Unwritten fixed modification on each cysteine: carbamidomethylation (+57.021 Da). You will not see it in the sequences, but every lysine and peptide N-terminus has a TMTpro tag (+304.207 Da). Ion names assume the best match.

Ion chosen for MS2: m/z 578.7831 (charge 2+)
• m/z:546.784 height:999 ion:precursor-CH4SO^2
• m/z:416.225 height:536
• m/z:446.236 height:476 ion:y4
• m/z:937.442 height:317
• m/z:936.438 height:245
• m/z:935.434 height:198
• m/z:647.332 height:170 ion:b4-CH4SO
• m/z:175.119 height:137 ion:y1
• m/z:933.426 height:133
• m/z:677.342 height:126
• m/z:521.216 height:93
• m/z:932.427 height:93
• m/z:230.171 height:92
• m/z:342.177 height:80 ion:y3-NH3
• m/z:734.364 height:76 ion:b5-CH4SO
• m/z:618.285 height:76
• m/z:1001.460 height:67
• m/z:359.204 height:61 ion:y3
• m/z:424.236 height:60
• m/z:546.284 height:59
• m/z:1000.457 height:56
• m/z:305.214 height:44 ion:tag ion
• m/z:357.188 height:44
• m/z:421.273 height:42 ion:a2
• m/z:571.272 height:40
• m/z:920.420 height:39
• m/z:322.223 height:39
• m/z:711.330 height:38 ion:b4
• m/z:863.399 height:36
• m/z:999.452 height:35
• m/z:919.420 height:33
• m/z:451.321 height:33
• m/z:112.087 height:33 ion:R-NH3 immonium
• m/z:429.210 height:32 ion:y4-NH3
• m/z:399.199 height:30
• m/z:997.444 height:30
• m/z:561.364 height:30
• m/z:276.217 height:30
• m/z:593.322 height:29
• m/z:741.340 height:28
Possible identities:
1. GSM[Oxidation]DSPSR (0.90)
Mods: oxidation on M3
Matched intensity: 45%
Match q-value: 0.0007

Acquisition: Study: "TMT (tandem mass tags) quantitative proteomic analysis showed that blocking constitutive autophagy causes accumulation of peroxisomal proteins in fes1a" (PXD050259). The sample was prepared from Arabidopsis thaliana. Conditions of this sample: material: seedlings; medium: MS solid medium. Proteins were subjected to digestion with trypsin. How were the spectra acquired? On Q Exactive HF, using HCD.